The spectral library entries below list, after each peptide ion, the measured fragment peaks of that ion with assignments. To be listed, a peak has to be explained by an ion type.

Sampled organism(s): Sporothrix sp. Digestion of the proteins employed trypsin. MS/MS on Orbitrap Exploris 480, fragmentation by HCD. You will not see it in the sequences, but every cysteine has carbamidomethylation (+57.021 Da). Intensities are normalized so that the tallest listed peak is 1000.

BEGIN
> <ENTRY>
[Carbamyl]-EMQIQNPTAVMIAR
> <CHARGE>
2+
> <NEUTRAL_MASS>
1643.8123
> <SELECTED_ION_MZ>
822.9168
Peak m/z	relative abundance	ion
158.0924	177	y1-17
173.0558	788	b1
175.1189	701	y1
304.0966	260	b2
432.1558	358	b3
453.2452	167	internal IQNP
490.2809	169	y4
545.2386	194	b4
813.9117	219	p-18(2+)
814.4109	257	p-18(2+) 13C
858.4855	1000	y8
972.5285	589	y9
1083.5687	178	y10-17
1100.5889	950	y10
1213.6793	504	y11
END
Chance of being right: 90%

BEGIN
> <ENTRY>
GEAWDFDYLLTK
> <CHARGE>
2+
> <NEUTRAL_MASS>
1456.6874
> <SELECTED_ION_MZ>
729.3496
Peak m/z	relative abundance	ion
120.0808	382	Imm-F
129.1024	298	y1-18
130.0856	97	y1-17
136.0759	251	Imm-Y
147.1129	203	y1
159.0765	286	a2
159.0921	1000	Imm-W
187.0715	526	b2
230.1538	57	y2-18
248.1609	184	y2
361.2447	142	y3
373.1484	62	internal AWD
378.1297	100	internal DFD
392.1818	61	internal DYL
426.1656	67	internal FDY
444.1904	49	b4
474.3325	76	y4
637.3943	115	y5
752.4212	115	y6
899.4893	190	y7
1014.5156	405	y8
1200.5989	134	y9
1271.6392	53	y10
END
Chance of being right: 99%

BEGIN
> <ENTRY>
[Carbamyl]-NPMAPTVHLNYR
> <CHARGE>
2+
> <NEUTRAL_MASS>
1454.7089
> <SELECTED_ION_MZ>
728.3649
Peak m/z	relative abundance	ion
136.0758	392	Imm-Y
158.0560	181	b1
175.1192	433	y1
255.1097	312	b2
386.1526	128	b3
500.2676	488	y8(2+)
535.7906	131	y9(2+)
565.3024	113	y4
649.8403	126	y11(2+)
650.3400	128	y11(2+) 13C
702.3722	219	y5
902.4839	97	y7
982.5025	114	y8-17
999.5385	1000	y8
1070.5757	373	y9
END
Chance of being right: 85%